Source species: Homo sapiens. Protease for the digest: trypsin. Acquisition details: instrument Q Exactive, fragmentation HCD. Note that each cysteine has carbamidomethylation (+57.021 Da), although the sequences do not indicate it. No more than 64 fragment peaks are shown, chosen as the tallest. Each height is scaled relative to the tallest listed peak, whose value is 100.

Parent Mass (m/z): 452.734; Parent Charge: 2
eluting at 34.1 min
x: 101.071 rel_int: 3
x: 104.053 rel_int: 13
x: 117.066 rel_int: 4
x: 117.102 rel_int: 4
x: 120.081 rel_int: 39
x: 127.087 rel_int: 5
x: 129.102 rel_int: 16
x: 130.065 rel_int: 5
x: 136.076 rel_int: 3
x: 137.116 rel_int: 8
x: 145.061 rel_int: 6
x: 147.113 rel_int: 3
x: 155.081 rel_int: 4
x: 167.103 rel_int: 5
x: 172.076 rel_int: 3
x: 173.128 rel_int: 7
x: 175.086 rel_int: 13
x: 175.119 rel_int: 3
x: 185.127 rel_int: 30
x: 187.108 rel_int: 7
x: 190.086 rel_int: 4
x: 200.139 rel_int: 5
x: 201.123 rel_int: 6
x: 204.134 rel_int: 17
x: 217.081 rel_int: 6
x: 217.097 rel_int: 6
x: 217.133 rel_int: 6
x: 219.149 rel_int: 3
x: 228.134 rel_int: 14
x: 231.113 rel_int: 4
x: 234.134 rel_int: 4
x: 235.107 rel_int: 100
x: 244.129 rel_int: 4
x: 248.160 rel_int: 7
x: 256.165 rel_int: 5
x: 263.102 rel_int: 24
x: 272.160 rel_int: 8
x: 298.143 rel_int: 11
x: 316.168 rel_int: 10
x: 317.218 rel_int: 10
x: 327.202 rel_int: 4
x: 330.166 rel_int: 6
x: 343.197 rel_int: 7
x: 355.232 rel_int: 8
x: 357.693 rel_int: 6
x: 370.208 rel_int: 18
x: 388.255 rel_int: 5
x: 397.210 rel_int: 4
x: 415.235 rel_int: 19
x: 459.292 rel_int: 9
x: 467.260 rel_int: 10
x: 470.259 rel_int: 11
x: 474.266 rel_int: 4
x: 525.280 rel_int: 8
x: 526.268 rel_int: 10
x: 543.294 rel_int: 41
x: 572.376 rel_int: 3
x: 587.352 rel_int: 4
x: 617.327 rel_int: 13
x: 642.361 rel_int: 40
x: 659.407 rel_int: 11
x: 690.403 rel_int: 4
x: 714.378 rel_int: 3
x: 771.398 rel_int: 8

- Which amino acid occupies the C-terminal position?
  R, that is, arginine.

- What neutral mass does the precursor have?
  Using (m/z − 1.00728) × 2, the mass is 903.453 Da.

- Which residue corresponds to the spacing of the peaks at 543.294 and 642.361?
  The gap is 99.067, which matches valine (V), residue mass 99.068.

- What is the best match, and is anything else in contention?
  DFVQVMR[+10.0083], 99%

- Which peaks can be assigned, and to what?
    185.13 y1
  316.17 y2
  415.24 y3
  543.29 y4
  642.36 y5
  263.10 b2
  525.28 y4-H2O
  526.27 y4-NH3
  235.11 a2
  200.14 int VQ-CO
  228.13 int VQ
  327.20 int VQV
  101.07 immonium Q
  104.05 immonium M
  120.08 immonium F

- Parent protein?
  DNA-dependent protein kinase catalytic subunit (PRKDC, P78527), residues 2419 to 2425.